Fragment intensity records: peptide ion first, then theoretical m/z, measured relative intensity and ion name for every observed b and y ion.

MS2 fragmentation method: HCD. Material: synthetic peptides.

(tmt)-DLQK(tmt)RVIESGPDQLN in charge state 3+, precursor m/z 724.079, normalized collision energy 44
133.061 100 y1+
246.145 13 y2+
345.197 82 b1+
458.281 24 b2+
472.302 17 b4++
550.353 21 b5++
586.340 21 b3+
599.887 7 b6++
656.429 8 b7++
720.951 17 b8++
764.467 12 b9++
792.977 16 b10++
841.504 3 b11++
899.017 25 b12++
943.598 3 b4+

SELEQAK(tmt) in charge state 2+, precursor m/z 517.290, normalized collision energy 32
217.082 81 b2+
330.166 28 b3+
352.711 5 y4++
376.276 61 y1+
447.313 100 y2+
459.209 11 b4+
575.371 83 y3+
704.414 49 y4+
817.498 17 y5+

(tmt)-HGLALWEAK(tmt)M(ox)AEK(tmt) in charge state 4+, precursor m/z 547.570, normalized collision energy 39
184.118 4 b1++
212.629 6 b2++
269.171 22 b3++
304.690 37 b4++
361.232 5 b5++
367.229 13 b1+
376.276 24 y1+
424.251 30 b2+
454.271 8 b6++
505.318 23 y2+
518.792 11 b7++
537.335 47 b3+
540.828 13 y5++
576.355 47 y3+
608.372 100 b4+
640.868 24 y7++
721.456 48 b5+
723.391 4 y4+
732.940 2 b9++
733.908 16 y8++
790.450 2 y9++
907.535 3 b6+

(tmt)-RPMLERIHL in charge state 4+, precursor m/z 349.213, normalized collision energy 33
132.102 19 y1+
193.639 11 b1++
242.166 1 b2++
269.161 6 y2+
307.686 4 b3++
338.202 100 b6+++
364.228 6 b4++
375.897 13 b7+++
382.245 4 y3+
386.271 3 b1+
390.740 2 y6++
421.583 28 b8+++
428.749 19 b5++
456.260 2 y7++
504.787 1 y8++
506.800 12 b6++
538.346 2 y4+
563.342 16 b7++
667.389 3 y5+
856.491 3 b5+
911.513 1 y7+

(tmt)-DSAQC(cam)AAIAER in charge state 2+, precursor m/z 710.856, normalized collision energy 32
175.119 100 y1+
304.162 8 y2+
345.197 69 b1+
375.199 17 y3+
432.229 19 b2+
488.283 8 y4+
503.266 21 b3+
559.320 9 y5+
630.357 13 y6+
631.325 27 b4+
790.388 21 y7+
791.356 21 b5+
862.393 27 b6+
918.446 19 y8+
933.430 79 b7+
989.483 22 y9+
1046.514 41 b8+
1076.515 64 y10+
1117.551 21 b9+
1246.594 40 b10+

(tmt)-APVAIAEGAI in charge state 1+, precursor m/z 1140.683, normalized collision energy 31
301.207 71 b1+
389.203 1 y4+
398.260 8 b2+
460.240 2 y5+
497.328 40 b3+
568.366 100 b4+
573.324 2 y6+
644.361 1 y7+
681.450 85 b5+
752.487 47 b6+
840.483 12 y9+
881.529 43 b7+
938.551 23 b8+
1009.588 26 b9+

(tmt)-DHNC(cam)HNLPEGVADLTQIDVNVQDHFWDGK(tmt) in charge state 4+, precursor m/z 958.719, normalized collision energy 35
298.653 2 b3++
345.197 18 b1+
376.276 26 y1+
378.668 7 b4++
433.297 44 y2+
447.198 18 b5++
454.233 2 y9+++
482.256 6 b2+
504.219 100 b6++
509.769 2 y6++
548.324 14 y3+
560.761 36 b7++
596.299 14 b3+
609.288 2 b8++
673.809 5 b9++
680.846 3 y9++
702.320 8 b10++
734.403 30 y4+
737.867 6 y10++
751.854 6 b11++
756.330 18 b4+
787.402 8 y11++
844.886 17 b13++
881.472 27 y5+
893.389 9 b5+
901.457 8 y13++
1007.431 25 b6+
1016.010 6 y15++
1018.531 20 y6+
1120.516 28 b7+
1133.558 11 y7+
1165.584 3 y18++
1243.629 5 y20++
1261.616 8 y8+
1360.685 7 y9+
1474.728 10 y10+
1573.796 7 y11+
1688.823 10 y12+
1801.907 3 y13+

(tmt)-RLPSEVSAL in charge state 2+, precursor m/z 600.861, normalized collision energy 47
132.102 34 y1+
203.139 16 y2+
290.171 1 y3+
342.224 17 b4++
386.271 32 b1+
406.745 100 b5++
456.279 13 b6++
499.355 5 b2+
499.795 9 b7++
683.440 5 b4+
812.483 23 b5+
911.551 2 b6+
998.583 2 b7+

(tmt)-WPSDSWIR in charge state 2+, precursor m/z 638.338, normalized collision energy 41
175.119 70 y1+
288.203 9 y2+
416.250 57 b1+
474.282 7 y3+
513.302 1 b2+
561.314 100 y4+
600.334 5 b3+
676.341 6 y5+
715.361 48 b4+
763.373 7 y6+
802.393 35 b5+
860.426 69 y7+
988.473 8 b6+

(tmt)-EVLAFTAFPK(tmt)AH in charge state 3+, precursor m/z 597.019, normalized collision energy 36
156.077 36 y1+
227.114 11 y2+
341.216 67 y4++
359.213 7 b1+
414.750 14 y5++
458.281 28 b2+
571.365 42 b3+
584.372 11 y3+
642.402 93 b4+
681.424 100 y4+
781.971 8 b10++
789.471 50 b5+
817.490 17 b11++
828.493 19 y5+
890.518 23 b6+
899.530 6 y6+
961.556 27 b7+
1000.578 6 y7+
1108.624 8 b8+